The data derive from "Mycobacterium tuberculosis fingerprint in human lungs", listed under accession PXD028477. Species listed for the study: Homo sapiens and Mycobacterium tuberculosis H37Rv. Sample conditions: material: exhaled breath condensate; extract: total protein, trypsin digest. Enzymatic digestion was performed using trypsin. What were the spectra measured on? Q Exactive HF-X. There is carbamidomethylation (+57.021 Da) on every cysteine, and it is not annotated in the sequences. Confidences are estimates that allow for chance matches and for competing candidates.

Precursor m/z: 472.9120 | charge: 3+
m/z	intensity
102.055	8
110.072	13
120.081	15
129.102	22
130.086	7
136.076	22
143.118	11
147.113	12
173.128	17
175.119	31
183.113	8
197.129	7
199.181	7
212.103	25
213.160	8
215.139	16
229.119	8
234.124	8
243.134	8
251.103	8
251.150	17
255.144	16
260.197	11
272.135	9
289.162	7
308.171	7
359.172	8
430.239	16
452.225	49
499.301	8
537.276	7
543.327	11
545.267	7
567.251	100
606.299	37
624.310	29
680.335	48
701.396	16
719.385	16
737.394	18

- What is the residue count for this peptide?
  Residues: 13.

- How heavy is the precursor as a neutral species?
  1415.714 Da, from (m/z − 1.00728) × 3.

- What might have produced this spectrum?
  - IHGATGSLIDYNR, probability 0.99

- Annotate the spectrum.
  175.119: y1
289.162: y2
452.225: y3
567.251: y4
680.335: y5
251.150: b2
308.171: b3
537.276: b6
624.310: b7
737.394: b8
272.135: y2-NH3
606.299: b7-H2O
719.385: b8-H2O
229.119: internal ID
110.072: imm. H
136.076: imm. Y

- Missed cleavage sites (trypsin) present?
  No site was missed.